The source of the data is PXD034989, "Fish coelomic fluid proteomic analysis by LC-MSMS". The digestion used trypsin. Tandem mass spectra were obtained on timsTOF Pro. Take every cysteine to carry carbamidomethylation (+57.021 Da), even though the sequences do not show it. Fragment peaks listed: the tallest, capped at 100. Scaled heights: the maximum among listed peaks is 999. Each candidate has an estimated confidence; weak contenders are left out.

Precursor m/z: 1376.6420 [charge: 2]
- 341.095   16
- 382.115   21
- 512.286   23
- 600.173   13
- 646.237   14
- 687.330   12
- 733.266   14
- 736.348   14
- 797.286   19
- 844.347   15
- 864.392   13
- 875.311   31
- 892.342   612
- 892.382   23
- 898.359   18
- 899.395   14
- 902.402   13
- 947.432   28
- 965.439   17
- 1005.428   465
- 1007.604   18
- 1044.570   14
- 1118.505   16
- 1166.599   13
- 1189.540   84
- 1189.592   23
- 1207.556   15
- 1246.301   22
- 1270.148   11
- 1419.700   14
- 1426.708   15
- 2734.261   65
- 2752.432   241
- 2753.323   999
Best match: QFCLDTSILEENIAILPSNGECSAA
How sure: 0.90
Next best: none close
Formula: C116H186N30O43S2; Calculated mass: 2751.2731 Da; Error: -1.3 ppm; Intensity explained: 43%; Bond coverage: 6 of 24; Protein: Lipocalin-like (LOC109049068, A0A8C1GTK7); Neutral mass: 2751.269 Da; Order not fixed by the main ion series: Q1-I8, L9-E10, E11-I13, P17-A25
Annotation:
875.311 → y9-NH3
892.342 → y9
947.432 → b8-H2O
965.439 → b8
1005.428 → y10
1118.505 → y11
1189.540 → y12
1207.556 → b10